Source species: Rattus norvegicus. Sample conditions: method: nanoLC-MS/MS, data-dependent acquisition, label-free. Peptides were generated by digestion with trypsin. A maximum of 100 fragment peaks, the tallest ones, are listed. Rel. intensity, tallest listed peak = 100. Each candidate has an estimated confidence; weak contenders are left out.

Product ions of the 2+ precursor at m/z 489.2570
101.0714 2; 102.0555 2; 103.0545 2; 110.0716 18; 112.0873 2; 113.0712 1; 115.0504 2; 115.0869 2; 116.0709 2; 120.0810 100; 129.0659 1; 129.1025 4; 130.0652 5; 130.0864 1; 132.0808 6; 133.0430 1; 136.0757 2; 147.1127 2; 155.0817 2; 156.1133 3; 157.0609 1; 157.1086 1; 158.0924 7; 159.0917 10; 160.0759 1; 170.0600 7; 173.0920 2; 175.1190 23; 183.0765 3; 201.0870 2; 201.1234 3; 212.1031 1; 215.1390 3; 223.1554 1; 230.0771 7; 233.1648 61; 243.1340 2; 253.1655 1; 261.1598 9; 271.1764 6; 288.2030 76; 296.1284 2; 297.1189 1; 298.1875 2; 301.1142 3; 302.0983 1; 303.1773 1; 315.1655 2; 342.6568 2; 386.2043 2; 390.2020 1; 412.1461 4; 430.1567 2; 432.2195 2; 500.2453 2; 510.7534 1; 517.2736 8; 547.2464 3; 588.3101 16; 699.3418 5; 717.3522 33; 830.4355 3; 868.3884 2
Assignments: y(1) +R = 175.1190; y(2) +I = 288.2030; y(5) +GGD = 517.2736; y(6) +A = 588.3101; y(7) +E = 717.3522; y(8) +I = 830.4355; b(2) +FI = 261.1598; b(3) +E = 390.2020; y(1)-H2O = 157.1086; y(1)-NH3 = 158.0924; y(2)-NH3 = 271.1764; y(3)-NH3 = 386.2043; y(7)-H2O = 699.3418; b(5)-H2O = 500.2453; a(2) = 233.1648; int(AG-CO) = 101.0714; int(GG) = 115.0504; int(AG) = 129.0659; int(EA-CO) = 173.0920; int(EA-H2O) = 183.0765; int(EA) = 201.0870; int(IE-CO) = 215.1390; int(GGD) = 230.0771; int(IE) = 243.1340; int(AGGD) = 301.1142; Imm-E = 102.0555; Imm-R-NH3 = 112.0873; Imm-F = 120.0810
Rank 1: FIEAGGDIR
Estimated confidence: 0.99
Monoisotopic mass: 976.4978 Da | Mass error: +1.7 ppm | Matched intensity: 79% | Bonds covered: 6 of 8 | Source protein: Fibrinogen alpha chain (Fga, P06399) | Residues: 28-36 | Protein's organism: Rattus norvegicus | Observed mass: 976.499 Da | Peptide ends: one end was not made by the enzyme | Order taken from the database: G5-D7